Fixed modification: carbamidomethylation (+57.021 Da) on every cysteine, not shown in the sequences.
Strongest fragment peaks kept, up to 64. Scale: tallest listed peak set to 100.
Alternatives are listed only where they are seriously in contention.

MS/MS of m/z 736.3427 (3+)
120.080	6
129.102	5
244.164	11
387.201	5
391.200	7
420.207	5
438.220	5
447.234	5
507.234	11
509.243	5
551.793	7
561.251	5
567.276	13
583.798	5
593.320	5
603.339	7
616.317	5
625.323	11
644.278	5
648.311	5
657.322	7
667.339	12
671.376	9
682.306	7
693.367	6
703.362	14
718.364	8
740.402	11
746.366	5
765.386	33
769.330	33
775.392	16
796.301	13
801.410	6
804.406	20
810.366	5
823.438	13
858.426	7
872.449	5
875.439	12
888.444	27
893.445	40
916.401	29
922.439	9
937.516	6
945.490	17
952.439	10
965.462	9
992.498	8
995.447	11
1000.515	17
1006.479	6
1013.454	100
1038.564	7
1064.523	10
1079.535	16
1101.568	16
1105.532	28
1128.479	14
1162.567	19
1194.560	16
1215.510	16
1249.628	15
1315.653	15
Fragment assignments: y4 at 420.207, y5 +F at 567.276, y6 +D at 682.306, y7 +S at 769.330, y8 +F at 916.401, y9 +P at 1013.454, y9++ at 507.234, y10 +D at 1128.479, y11 +S at 1215.510, b8 at 765.386, b9 +Q at 893.445, b9++ at 447.234, b10 +V at 992.498, b11 +S at 1079.535, b12 +D at 1194.560, b19++ at 995.447, y1-H2O at 129.102, y18-H2O++ at 952.439, b7-H2O at 648.311, b9-H2O at 875.439, b9-H2O++ at 438.220, imm F at 120.080
Suggested sequence: SPTVHSGVQVSDPFSDFSDAK
Chance of being right: 99%
Mods: none | Cleavages seen: 11 of 20 | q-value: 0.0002 | Source protein: DUF7906 domain-containing protein (PPAR00522_LOCUS128, A0A7S0YD02) | Protein positions: 58-78

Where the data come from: Organism(s): Polytomella sp. SAG 198.80. Experimental condition: strain: SAG 198.80; material: cells; medium: HAP medium with acetate (1 gC/L); time: exponential growth phase. Enzyme: trypsin. Tandem mass spectra were obtained on Q Exactive HF.